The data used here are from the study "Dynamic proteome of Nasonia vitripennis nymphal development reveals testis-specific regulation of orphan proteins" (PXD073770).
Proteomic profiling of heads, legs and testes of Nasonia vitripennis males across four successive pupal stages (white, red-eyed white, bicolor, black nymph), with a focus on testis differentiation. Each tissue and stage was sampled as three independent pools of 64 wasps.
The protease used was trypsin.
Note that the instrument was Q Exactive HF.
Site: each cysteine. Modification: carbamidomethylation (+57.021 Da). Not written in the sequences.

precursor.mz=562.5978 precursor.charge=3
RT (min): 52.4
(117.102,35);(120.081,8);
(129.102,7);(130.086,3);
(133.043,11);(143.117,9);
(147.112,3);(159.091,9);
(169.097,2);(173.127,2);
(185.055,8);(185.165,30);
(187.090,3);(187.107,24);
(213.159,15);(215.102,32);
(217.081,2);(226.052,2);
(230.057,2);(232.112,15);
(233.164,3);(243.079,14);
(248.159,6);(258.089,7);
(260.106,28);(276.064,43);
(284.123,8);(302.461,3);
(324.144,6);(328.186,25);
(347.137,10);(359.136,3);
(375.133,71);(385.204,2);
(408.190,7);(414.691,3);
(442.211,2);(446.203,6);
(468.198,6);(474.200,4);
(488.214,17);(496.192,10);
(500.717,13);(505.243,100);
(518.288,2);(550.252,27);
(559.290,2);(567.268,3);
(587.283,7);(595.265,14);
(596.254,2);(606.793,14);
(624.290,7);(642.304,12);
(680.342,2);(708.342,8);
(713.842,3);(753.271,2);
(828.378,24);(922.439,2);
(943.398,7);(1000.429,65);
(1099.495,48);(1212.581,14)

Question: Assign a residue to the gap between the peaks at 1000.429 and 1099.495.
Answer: The gap amounts to 99.066; the matching residue is valine (V) at residue mass 99.068.

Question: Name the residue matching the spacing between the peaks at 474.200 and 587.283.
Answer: They sit 113.083 apart, and that matches leucine or isoleucine (L/I) (residue mass 113.084).

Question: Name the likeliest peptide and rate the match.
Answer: VCDVIVGDWHPCTK 99%

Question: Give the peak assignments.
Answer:
505.243  y(4)
375.133  b(3)
1000.429  y(8)
1099.495  y(9)
276.064  internal CD
215.102  internal DV
185.165  internal VI-CO
260.106  b(2)
550.252  y(9) 2+
328.186  internal DVI
828.378  y(6)
187.107  internal DV-CO
488.214  y(4)-NH3
213.159  internal VI
232.112  a(2)
1212.581  y(10)
606.793  y(10) 2+
500.717  y(8) 2+
642.304  y(5)
133.043  imm C(cam)
347.137  a(3)
496.192  internal GDWH
159.091  imm W
258.089  internal PC
408.190  y(3)
624.290  y(5)-H2O
943.398  y(7)
129.102  y(1)-H2O
587.283  b(5)
324.144  internal WH
446.203  a(4)
248.159  y(2)
474.200  b(4)
147.112  y(1)
414.691  y(6) 2+
130.086  y(1)-NH3
359.136  internal GDW
713.842  y(12) 2+
559.290  a(5)
385.204  internal IVGD

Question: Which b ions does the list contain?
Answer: b2, b3, b4 and b5.